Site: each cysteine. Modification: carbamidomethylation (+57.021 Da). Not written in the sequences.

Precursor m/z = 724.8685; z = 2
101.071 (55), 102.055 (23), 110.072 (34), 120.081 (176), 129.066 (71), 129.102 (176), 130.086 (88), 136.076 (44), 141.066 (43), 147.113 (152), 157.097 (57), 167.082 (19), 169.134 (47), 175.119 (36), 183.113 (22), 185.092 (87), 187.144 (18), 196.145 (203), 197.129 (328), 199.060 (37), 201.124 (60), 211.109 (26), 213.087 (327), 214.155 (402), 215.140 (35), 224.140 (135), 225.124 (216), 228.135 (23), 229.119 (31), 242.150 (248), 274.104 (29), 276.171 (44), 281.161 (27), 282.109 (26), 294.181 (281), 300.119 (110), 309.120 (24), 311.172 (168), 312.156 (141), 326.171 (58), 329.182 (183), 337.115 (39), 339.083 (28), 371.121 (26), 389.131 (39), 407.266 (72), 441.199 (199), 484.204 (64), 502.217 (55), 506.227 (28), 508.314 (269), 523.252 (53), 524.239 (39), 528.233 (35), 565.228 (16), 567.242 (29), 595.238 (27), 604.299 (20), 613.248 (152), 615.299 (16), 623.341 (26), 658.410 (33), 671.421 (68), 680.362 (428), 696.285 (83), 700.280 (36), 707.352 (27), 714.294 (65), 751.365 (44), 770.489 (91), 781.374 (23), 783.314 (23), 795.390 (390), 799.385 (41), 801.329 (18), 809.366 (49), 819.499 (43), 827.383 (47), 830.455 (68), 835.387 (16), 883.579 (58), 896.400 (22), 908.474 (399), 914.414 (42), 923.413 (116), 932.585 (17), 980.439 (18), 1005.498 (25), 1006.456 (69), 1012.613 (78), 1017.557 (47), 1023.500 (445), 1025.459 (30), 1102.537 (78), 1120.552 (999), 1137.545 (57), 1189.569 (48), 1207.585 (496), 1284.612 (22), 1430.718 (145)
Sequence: QLSPDLDGDTLFK (confidence 0.99)
PTMs: none | Chemical formula: C64H101N15O23 | Calculated monoisotopic mass: 1447.7195 Da | Error: +2.1 ppm | Intensity explained: 79% | Bonds covered: 11 of 12 | Protein match: Nucleic acid-binding protein (FUT82_13300, A0A0B7GRU6) | Order not fixed by the main ion series: Q1-L2
Ion assignments: [(147.113, "y1"), (294.181, "y2"), (407.266, "y3"), (508.314, "y4"), (623.341, "y5"), (680.362, "y6"), (795.390, "y7"), (908.474, "y8"), (1023.500, "y9"), (1120.552, "y10"), (1207.585, "y11"), (604.299, "y11++"), (242.150, "b2"), (329.182, "b3"), (129.102, "y1-H2O"), (130.086, "y1-NH3"), (276.171, "y2-H2O"), (1005.498, "y9-H2O"), (1102.537, "y10-H2O"), (1189.569, "y11-H2O"), (224.140, "b2-H2O"), (225.124, "b2-NH3"), (311.172, "b3-H2O"), (312.156, "b3-NH3"), (523.252, "b5-H2O"), (524.239, "b5-NH3"), (751.365, "b7-H2O"), (809.366, "b8-NH3"), (923.413, "b9-H2O"), (1137.545, "b11-H2O"), (1284.612, "b12-H2O"), (101.071, "a1"), (214.155, "a2"), (157.097, "SP-CO internal"), (167.082, "SP-H2O internal"), (183.113, "LS-H2O internal"), (185.092, "SP internal"), (187.144, "TL-CO internal"), (197.129, "TL-H2O internal"), (201.124, "LS internal"), (213.087, "PD internal"), (215.140, "TL internal"), (229.119, "DL internal"), (274.104, "GDT internal"), (282.109, "SPD-H2O internal"), (300.119, "SPD internal"), (326.171, "PDL internal"), (389.131, "DGDT internal"), (441.199, "PDLD internal"), (613.248, "PDLDGD internal"), (120.081, "immonium F")]

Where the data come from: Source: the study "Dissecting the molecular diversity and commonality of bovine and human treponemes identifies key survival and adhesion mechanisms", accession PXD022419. Conditions of this sample: organism: Treponema phagedenis; material: cell pellet. Proteolytic enzyme: trypsin. The mass spectrometer used for acquisition was Q Exactive.